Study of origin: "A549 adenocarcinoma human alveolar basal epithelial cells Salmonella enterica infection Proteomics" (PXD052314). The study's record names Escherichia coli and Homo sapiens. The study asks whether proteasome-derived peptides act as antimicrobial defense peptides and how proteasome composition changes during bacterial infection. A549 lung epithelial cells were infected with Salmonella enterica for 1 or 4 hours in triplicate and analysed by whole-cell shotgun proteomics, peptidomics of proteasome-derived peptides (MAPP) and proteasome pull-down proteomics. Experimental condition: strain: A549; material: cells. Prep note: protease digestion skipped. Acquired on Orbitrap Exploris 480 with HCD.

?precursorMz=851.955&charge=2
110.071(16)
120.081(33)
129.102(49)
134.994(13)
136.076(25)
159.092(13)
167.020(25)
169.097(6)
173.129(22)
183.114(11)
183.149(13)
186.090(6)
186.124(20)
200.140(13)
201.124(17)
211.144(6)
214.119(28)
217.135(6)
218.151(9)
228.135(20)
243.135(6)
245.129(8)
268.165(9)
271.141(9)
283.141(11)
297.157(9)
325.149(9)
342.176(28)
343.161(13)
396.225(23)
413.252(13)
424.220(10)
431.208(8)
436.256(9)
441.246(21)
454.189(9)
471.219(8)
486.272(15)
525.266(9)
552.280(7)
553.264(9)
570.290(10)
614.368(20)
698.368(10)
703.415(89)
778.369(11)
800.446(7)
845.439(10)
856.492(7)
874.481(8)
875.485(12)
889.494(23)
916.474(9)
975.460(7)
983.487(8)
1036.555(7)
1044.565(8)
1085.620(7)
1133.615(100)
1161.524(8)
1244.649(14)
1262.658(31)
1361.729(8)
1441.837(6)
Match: AGVNVEPFWPGLFAKA
How sure: confident
PTMs: none
From protein: Large ribosomal subunit protein P1 (RPLP1, P05386)
Residues: 35-50
Neutral mass: 1701.895 Da
Order taken from the database: A1-V3, P10-L12, F13-A14, K15-A16
Peak annotations: 1133.615 (y10), 703.415 (y7), 120.081 (F immonium), 1262.658 (y11), 214.119 (internal-VN), 342.176 (b4), 889.494 (y8), 441.246 (b5), 186.124 (internal-VN-CO), 614.368 (internal-PGLFAK), 228.135 (b3), 201.124 (y2-NH3), 486.272 (internal-PGLFA), 1244.649 (y11-H2O), 200.140 (a3), 413.252 (a5), 343.161 (internal-NVE), 159.092 (W immonium), 424.220 (b5-NH3), 570.290 (b6), 698.368 (internal-PFWPGL), 271.141 (internal-GVN), 218.151 (y2), 325.149 (b4-NH3), 436.256 (y4), 268.165 (internal-PGL), 553.264 (b6-NH3), 245.129 (internal-PF), 1361.729 (y12), 431.208 (internal-PFW), 552.280 (b6-H2O), 1036.555 (y9), 217.135 (internal-PF-CO)